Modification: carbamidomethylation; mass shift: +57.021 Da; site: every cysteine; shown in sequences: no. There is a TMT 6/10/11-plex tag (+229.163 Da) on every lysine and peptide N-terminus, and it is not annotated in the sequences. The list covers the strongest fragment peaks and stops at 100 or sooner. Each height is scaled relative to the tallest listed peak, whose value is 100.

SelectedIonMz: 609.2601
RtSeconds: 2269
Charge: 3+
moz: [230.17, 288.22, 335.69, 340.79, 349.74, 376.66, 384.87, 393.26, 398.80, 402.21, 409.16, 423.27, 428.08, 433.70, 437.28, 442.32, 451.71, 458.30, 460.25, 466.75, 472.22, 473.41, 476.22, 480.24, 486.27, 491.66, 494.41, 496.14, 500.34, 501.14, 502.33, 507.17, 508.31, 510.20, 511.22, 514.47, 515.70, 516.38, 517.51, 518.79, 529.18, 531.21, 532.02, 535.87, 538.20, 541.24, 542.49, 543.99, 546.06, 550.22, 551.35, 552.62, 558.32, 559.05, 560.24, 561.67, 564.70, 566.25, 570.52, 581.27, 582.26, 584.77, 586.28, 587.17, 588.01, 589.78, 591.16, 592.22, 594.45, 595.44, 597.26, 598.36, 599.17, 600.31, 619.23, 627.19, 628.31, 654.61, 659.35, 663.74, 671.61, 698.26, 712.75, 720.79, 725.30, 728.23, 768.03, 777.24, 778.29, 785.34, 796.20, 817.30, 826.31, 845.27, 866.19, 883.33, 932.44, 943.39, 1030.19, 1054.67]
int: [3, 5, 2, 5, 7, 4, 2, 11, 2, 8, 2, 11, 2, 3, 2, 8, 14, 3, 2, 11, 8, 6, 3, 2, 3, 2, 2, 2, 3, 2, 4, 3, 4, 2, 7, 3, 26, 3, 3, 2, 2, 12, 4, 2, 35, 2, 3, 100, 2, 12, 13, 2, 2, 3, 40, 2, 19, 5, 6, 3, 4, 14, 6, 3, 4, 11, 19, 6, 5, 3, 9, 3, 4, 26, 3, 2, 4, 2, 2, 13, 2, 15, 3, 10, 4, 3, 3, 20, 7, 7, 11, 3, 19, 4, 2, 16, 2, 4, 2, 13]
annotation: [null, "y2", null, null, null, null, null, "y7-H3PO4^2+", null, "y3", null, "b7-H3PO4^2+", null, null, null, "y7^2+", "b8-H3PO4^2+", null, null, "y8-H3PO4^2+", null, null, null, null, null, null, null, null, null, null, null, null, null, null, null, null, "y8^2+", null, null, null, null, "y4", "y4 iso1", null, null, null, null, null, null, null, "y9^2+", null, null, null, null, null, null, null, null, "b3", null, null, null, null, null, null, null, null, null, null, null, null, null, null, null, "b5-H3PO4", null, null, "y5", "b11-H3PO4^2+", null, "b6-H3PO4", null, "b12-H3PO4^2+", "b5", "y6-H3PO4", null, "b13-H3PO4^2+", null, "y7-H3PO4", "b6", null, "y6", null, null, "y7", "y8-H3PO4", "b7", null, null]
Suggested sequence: S[Phospho]PSGSAFGS[Phospho]QENLR
Est. probability: 0.85
Other contenders: SPS[Phospho]GSAFGS[Phospho]QENLR (0.10)
The site of the modification is ambiguous.
Mods: phosphorylation on S1 and phosphorylation on S9
Elemental formula: C67[13C]4H115N20[15N]O31P2
Protein: Dedicator of cytokinesis protein 7 (DOCK7, Q96N67)
Protein's organism: Homo sapiens
Precursor neutral mass: 1824.758 Da

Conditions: Species of origin: Homo sapiens. Nuclear/cytosolic fractionation; LysC/trypsin digestion, TMT labelling and pooling, Fe-NTA phosphopeptide enrichment, high-pH reversed-phase fractionation (6 fractions); nanoLC on Accucore150 C18, Orbitrap Fusion Lumos, SPS-MS3 TMT. Conditions of this sample: strain: HEK293T; material: cells; extract: phosphopeptide enrichment (Fe-NTA); fraction: 2. Digest: trypsin. For these measurements the instrument was Orbitrap Fusion Lumos and fragmentation was done by CID. Fragments were measured at unit resolution, so match them within 0.5 m/z.